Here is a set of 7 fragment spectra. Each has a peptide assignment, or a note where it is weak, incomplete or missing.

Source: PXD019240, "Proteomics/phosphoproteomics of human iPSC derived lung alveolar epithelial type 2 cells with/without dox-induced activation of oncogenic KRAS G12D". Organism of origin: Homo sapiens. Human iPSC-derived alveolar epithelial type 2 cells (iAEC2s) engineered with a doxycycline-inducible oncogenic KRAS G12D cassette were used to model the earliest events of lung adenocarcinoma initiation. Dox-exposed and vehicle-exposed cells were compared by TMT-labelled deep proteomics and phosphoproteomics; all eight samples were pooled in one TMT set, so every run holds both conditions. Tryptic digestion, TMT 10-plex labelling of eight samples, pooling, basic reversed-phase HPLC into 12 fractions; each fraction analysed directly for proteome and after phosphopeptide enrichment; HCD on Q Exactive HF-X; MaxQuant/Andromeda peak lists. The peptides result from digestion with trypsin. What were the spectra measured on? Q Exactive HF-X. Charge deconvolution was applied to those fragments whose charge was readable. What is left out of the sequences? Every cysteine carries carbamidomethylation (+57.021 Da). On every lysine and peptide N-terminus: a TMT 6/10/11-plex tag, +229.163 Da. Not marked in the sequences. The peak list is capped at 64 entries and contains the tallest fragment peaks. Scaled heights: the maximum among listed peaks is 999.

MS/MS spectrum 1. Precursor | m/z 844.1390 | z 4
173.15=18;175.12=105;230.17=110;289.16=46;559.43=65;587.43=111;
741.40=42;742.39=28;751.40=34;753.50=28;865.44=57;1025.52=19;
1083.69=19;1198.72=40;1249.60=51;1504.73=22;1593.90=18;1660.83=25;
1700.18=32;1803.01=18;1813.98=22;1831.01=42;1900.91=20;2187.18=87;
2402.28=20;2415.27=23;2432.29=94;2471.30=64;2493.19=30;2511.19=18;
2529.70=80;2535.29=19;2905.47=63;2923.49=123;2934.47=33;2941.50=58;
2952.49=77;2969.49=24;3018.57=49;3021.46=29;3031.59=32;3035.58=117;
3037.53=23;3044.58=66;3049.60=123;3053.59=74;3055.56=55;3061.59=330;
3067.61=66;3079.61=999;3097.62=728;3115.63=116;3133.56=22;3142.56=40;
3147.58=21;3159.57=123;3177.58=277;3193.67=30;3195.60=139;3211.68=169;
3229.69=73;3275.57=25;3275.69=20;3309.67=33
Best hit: KPS(+79.97)GGSS(+79.97)RGNS(+79.97)RPGTPSAEGGSTSSTLR (30%); else KPS(+79.97)GGS(+79.97)SRGNS(+79.97)RPGTPSAEGGSTSSTLR (30%); else KPS(+79.97)GGS(+79.97)S(+79.97)RGNSRPGTPSAEGGSTSSTLR (15%); else KPSGGS(+79.97)S(+79.97)RGNS(+79.97)RPGTPSAEGGSTSSTLR (10%)
Measured neutral mass: 3372.527 Da
Fragment matches, taking the likeliest candidate:
175.12 → y1
230.17 → tag ion
559.43 → a1
587.43 → b1
751.40 → y7
753.50 → b3-98
865.44 → y9
1249.60 → y13
1504.73 → y16
1660.83 → y17
1900.91 → y20-98

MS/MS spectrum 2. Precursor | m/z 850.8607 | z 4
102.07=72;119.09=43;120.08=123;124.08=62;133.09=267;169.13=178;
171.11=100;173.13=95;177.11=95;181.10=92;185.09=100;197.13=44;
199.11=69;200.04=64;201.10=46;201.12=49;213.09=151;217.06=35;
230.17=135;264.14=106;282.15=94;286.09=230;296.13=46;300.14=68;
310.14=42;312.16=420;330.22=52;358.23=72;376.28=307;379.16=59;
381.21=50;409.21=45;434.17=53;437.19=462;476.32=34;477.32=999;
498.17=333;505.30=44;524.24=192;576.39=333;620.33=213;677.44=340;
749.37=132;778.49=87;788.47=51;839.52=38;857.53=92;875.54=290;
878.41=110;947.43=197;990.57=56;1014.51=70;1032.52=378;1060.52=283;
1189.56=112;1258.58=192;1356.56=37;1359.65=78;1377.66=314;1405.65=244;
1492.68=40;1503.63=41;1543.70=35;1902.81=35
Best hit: QFDEES(+79.97)LES(+79.97)FSS(+79.97)M(+15.99)PDPVDPTTVTK (50%); else QFDEES(+79.97)LES(+79.97)FS(+79.97)SM(+15.99)PDPVDPTTVTK (45%)
Measured neutral mass: 3399.414 Da
Fragment matches, taking the likeliest candidate:
120.08 → Imm-F
169.13 → int(PV-28)
171.11 → int(PT-28)
173.13 → int(TV-28)
181.10 → int(PT-18)
185.09 → int(PD-28)
197.13 → int(PV)
199.11 → int(PT)
201.12 → int(TV)
213.09 → int(PD)
230.17 → tag ion
310.14 → int(PDP)
312.16 → int(DPV)
330.22 → y4-18^2+
358.23 → b1
376.28 → y1
409.21 → int(PDPV)
477.32 → y2
505.30 → b2
524.24 → int(PDPVD)
576.39 → y3
620.33 → b3
677.44 → y4
749.37 → b4
778.49 → y5
857.53 → y6-18
875.54 → y6
878.41 → b5
947.43 → b6-98
990.57 → y7
1060.52 → b7-98
1189.56 → b8-98
1356.56 → b9-98
1503.63 → b10-98

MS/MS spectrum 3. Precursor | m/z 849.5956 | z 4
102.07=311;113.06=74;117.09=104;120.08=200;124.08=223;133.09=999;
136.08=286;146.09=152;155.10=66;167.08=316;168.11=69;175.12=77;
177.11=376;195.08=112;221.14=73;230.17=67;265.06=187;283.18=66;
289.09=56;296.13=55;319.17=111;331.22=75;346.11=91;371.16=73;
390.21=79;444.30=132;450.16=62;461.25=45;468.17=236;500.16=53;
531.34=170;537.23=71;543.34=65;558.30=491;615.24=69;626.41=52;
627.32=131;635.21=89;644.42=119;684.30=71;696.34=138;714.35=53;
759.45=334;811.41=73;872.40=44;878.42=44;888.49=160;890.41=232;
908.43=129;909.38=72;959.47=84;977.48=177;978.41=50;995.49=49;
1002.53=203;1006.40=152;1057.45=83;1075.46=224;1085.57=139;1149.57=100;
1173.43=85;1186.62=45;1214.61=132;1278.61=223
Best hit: TISIDENM(+15.99)EPS(+79.97)PTGDFYPS(+79.97)PSS(+79.97)PAAGSR (70%); else TISIDENM(+15.99)EPSPTGDFY(+79.97)PS(+79.97)PSS(+79.97)PAAGSR (15%); else TISIDENM(+15.99)EPSPT(+79.97)GDFYPS(+79.97)PSS(+79.97)PAAGSR (10%)
Measured neutral mass: 3394.353 Da
Fragment matches, taking the likeliest candidate:
120.08 → Imm-F
136.08 → Imm-Y
175.12 → y1
230.17 → tag ion
319.17 → y3
331.22 → b1
371.16 → int(PTGD)
390.21 → y4
444.30 → b2
461.25 → y5
531.34 → b3
558.30 → y6
626.41 → b4-18
627.32 → y7-98
635.21 → int(PS(+79.97)PTGD)
644.42 → b4
714.35 → y8-98
759.45 → b5
811.41 → y9-98
888.49 → b6
909.38 → y9
978.41 → y10-98
1002.53 → b7
1075.46 → y11-98
1085.57 → b8-64
1149.57 → b8
1173.43 → y11
1214.61 → b9-64
1278.61 → b9

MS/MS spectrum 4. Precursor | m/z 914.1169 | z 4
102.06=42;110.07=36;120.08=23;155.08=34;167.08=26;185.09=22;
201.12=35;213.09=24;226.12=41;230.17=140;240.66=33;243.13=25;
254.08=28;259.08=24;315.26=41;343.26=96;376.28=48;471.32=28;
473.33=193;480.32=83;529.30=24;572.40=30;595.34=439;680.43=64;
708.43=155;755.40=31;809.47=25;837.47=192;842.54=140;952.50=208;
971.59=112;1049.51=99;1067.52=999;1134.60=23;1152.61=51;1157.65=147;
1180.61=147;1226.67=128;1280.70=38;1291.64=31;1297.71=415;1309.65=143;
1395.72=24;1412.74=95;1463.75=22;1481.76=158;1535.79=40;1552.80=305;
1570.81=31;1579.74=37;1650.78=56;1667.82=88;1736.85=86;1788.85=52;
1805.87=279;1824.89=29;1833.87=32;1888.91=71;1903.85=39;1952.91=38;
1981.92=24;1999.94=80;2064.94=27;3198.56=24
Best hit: IHDLEDDLEM(+15.99)S(+79.97)S(+79.97)DAS(+79.97)DAS(+79.97)GEEGGRVPK (98%)
Elemental formula: C131[13C]8H227N35[15N]2O67P4S
Precursor mass error: +0.3 ppm
Measured neutral mass: 3652.438 Da
Fragment matches:
102.06 → Imm-E
110.07 → Imm-H
230.17 → tag ion
240.66 → b2^2+
243.13 → int(LE)
315.26 → a1
343.26 → b1
376.28 → y1
473.33 → y2
480.32 → b2
572.40 → y3
595.34 → b3
680.43 → a4
708.43 → b4
809.47 → a5
837.47 → b5
842.54 → y6
952.50 → b6
971.59 → y7
1049.51 → b7-18
1067.52 → b7
1152.61 → a8
1157.65 → y9
1180.61 → b8
1226.67 → y10-98
1291.64 → b9-18
1297.71 → y11-98
1309.65 → b9
1412.74 → y12-98
1579.74 → y13-98
1650.78 → y14-98

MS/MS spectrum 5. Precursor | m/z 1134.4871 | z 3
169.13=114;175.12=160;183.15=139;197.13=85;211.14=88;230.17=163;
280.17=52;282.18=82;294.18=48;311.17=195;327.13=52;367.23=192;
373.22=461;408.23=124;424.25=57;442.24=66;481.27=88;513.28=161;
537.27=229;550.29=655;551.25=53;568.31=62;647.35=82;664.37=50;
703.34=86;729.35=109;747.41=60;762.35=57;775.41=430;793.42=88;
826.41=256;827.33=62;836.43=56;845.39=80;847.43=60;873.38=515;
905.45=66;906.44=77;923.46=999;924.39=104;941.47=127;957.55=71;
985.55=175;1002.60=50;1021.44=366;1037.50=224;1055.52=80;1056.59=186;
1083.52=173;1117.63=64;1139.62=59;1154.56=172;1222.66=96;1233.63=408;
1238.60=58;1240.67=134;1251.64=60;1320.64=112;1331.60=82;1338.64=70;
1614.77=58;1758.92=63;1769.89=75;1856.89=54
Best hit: HGGS(+79.97)PQPLATT(+79.97)PLS(+79.97)QEPVNPPSEAS(+79.97)PTR (85%); else HGGS(+79.97)PQPLAT(+79.97)TPLS(+79.97)QEPVNPPSEAS(+79.97)PTR (10%)
Elemental formula: C130[13C]4H218N37[15N]O57P4
Precursor mass error: +0.3 ppm
Measured neutral mass: 3400.439 Da
Fragment matches, taking the likeliest candidate:
169.13 → int(PV-28)
175.12 → y1
183.15 → int(PL-28)
197.13 → int(PV)
211.14 → int(PL)
230.17 → tag ion
282.18 → int(PLA)
311.17 → int(PVN)
367.23 → b1
373.22 → y3
408.23 → int(PVNP)
424.25 → b2
442.24 → y4-98
481.27 → b3
513.28 → y5-98
550.29 → b4-98
647.35 → b5-98
729.35 → y7-98
775.41 → b6-98
826.41 → y8-98
827.33 → y7
845.39 → a6
873.38 → b6
923.46 → y9-98
924.39 → y8
985.55 → b8-98
1021.44 → y9
1037.50 → y10-98
1055.52 → a8
1056.59 → b9-98
1083.52 → b8
1154.56 → b9
1233.63 → y12-98
1331.60 → y12
1338.64 → b11-98

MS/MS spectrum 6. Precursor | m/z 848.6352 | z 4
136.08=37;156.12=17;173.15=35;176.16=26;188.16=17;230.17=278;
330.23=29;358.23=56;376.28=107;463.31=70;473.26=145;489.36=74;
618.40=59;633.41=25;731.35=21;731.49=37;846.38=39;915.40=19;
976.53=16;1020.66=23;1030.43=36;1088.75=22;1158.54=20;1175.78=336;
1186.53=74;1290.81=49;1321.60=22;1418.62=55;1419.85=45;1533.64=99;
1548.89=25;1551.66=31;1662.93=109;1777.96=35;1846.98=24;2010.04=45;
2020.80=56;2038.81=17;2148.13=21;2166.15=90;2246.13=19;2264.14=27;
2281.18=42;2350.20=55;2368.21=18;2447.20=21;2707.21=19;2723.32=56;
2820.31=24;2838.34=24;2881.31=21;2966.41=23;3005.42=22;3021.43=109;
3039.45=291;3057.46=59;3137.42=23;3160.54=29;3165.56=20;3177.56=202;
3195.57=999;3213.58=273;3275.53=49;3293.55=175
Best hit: QN(+0.98)GS(+79.97)NDSDRY(+79.97)SDNEEDSKIELK (90%)
Elemental formula: C125[13C]12H220N33[15N]3O59P2
Precursor mass error: +0.2 ppm
Measured neutral mass: 3390.512 Da
Fragment matches:
136.08 → Imm-Y
230.17 → tag ion
330.23 → a1
358.23 → b1
376.28 → y1
473.26 → b2
489.36 → y2
618.40 → y3
731.49 → y4
915.40 → b7-98
1030.43 → b8-98
1088.75 → y5
1175.78 → y6
1186.53 → b9-98
1290.81 → y7
1419.85 → y8
1548.89 → y9
1662.93 → y10
1777.96 → y11
1846.98 → y12-18
2246.13 → y14-18
2264.14 → y14

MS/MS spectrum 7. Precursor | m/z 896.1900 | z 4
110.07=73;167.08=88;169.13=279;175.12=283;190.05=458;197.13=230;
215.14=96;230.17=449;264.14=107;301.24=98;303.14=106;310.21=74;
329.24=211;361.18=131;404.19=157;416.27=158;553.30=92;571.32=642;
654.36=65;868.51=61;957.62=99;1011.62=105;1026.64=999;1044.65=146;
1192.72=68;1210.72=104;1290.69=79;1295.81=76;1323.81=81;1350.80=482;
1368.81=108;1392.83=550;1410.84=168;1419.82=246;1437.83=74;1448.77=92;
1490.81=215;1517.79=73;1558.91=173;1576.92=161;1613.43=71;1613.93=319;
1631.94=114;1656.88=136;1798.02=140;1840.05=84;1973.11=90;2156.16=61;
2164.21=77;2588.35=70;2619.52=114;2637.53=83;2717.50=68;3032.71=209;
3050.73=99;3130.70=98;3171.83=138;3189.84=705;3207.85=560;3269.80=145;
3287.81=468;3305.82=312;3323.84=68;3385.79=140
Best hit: VSPSKSPS(+79.97)LS(+79.97)PS(+79.97)PPSPLEKT(+79.97)PLGER (50%); else VSPSKS(+79.97)PSLS(+79.97)PS(+79.97)PPSPLEKT(+79.97)PLGER (25%); else VSPSKSPS(+79.97)LSPS(+79.97)PPS(+79.97)PLEKT(+79.97)PLGER (5%); else VSPSKSPSLS(+79.97)PS(+79.97)PPS(+79.97)PLEKT(+79.97)PLGER (5%)
Measured neutral mass: 3580.731 Da
Fragment matches, taking the likeliest candidate:
175.12 → y1
230.17 → tag ion
301.24 → a1
329.24 → b1
361.18 → y3
416.27 → b2
571.32 → y5
654.36 → y6-98
957.62 → b5
1011.62 → y7-98
1026.64 → b6-18
1044.65 → b6
1210.72 → b8-98
1290.69 → b8-18
1323.81 → b9-98
1350.80 → y10-98
1437.83 → y11-98
1448.77 → y10
1490.81 → b10-98
1517.79 → y11-18
1631.94 → y13-98